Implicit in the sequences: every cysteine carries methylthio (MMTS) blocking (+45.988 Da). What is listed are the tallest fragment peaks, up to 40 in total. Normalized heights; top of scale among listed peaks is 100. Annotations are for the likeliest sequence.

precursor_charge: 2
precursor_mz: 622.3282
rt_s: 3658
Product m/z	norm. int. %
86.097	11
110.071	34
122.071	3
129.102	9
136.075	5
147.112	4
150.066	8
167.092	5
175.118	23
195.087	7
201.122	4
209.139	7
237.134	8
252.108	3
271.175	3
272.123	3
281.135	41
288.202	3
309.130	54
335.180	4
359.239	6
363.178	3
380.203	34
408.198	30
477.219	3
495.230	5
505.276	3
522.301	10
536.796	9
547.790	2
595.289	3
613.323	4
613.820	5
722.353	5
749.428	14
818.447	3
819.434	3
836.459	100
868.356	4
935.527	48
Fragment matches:
86.10: imm L/I
110.07: imm H
136.08: imm Y
167.09: GH-CO internal
175.12: y1
195.09: GH internal
209.14: HV-CO internal
237.13: HV internal
252.11: GGH internal
271.18: y2-NH3
281.14: a4
288.20: y2
309.13: b4
359.24: y3
380.20: a5
408.20: b5
477.22: b6-H2O
495.23: b6
505.28: y4-NH3
522.30: y4
536.80: y9(2+)
613.32: parent-H2O(2+)
613.82: parent-NH3(2+)
722.35: b8
749.43: y6
818.45: y7-H2O
819.43: y7-NH3
836.46: y7
935.53: y8
Hits:
1. GGGHVSQVYAIR: 99%
PTMs: none; Formula: C54H86N18O16; Calculated monoisotopic mass: 1242.6469 Da; Precursor error: -4.1 ppm; Bonds covered: 8 of 11; Protein: Small ribosomal subunit protein uS9A (RPS16A, P0CX51); Location: 71-82; Observed mass: 1242.642 Da; Order taken from the database: Q7-V8

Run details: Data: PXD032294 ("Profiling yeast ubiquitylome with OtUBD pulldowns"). The sample derives from Saccharomyces cerevisiae. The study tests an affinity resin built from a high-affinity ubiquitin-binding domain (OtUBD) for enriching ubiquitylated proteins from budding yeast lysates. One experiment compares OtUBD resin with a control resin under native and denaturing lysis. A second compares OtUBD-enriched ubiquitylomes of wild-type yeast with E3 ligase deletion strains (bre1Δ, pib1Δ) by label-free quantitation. Conditions of this sample: material: whole cell lysate, affinity pulldown eluate; medium: YPD; time: mid-exponential phase. Peptides were produced with trypsin as the protease. Run on Q Exactive.